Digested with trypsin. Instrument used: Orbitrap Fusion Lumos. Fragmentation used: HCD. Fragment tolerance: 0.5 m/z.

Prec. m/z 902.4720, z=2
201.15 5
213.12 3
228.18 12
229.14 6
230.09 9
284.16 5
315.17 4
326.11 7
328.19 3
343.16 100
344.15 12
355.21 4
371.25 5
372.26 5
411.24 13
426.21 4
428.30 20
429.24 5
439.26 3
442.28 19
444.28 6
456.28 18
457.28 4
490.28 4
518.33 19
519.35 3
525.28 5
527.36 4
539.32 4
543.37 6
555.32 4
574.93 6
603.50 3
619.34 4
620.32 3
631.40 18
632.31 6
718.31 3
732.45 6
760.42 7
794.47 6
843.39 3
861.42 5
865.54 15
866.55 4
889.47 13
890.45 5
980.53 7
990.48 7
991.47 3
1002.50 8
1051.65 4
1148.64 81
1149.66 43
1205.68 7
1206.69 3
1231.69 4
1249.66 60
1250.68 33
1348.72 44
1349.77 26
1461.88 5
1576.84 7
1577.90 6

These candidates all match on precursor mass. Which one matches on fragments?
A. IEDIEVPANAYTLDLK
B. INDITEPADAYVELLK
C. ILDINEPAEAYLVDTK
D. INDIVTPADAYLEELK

D (INDIVTPADAYLEELK).

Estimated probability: 0.99
Fragment annotation:
y(4)	518.33
y(5)	631.40
y(6)	794.47
y(7)	865.54
y(8)	980.53
y(9)	1051.65
y(10)	1148.64
y(10)++	574.93
y(11)	1249.66
y(12)	1348.72
y(13)	1461.88
y(14)	1576.84
b(2)	228.18
b(3)	343.16
b(4)	456.28
b(5)	555.32
y(3)-H2O	371.25
y(11)-H2O	1231.69
b(3)-NH3	326.11
b(4)-NH3	439.26
a(3)	315.17
a(4)	428.30
a(5)	527.36
b(4) M+1	457.28
y(4) M+1	519.35
y(5) M+1	632.31
y(7) M+1	866.55
y(10) M+1	1149.66
y(11) M+1	1250.68
y(12) M+1	1349.77
y(14) M+1	1577.90